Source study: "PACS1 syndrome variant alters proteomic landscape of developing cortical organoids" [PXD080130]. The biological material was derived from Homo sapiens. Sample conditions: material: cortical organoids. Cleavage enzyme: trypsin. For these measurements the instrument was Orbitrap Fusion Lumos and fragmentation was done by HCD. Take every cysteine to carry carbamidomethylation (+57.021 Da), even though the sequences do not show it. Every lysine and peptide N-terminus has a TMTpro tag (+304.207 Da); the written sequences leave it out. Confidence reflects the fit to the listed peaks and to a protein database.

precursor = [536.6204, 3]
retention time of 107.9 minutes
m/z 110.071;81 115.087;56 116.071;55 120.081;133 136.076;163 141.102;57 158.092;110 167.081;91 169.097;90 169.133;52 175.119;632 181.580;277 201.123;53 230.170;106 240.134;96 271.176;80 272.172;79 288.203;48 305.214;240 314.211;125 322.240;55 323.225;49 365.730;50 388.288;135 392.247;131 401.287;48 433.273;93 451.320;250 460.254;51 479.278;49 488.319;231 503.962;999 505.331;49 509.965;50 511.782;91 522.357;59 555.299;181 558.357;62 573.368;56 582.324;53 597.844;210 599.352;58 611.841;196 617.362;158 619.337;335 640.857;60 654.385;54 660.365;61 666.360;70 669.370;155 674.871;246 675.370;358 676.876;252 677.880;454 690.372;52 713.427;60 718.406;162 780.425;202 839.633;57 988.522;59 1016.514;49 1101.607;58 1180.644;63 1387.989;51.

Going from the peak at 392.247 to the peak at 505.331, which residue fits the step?
The residue mass of leucine or isoleucine (L/I) is 113.084, which matches the gap of 113.084.

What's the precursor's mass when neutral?
1606.839 Da, i.e. (m/z − 1.00728) × 3.

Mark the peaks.
imm Y (136.076), y_1-NH3 (158.092), y_1 (175.119), y_2-NH3 (271.176), y_2 (288.203), cleaved tag (305.214), b_4-H3PO4++ (365.730), b_1 (392.247), y_3 (401.287), y_7-NH3++ (460.254), y_4 (488.319), prec-H3PO4+++ (503.962), b_2 (505.331), b_6-H3PO4++ (511.782), b_7-H3PO4++ (555.299), y_5-H2O (599.352), b_8-H3PO4++ (611.841), y_5 (617.362), y_6 (780.425)

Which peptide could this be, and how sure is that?
SLS[Phospho]RYESLLR
How sure: 99%

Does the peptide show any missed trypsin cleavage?
1 skipped, after R4.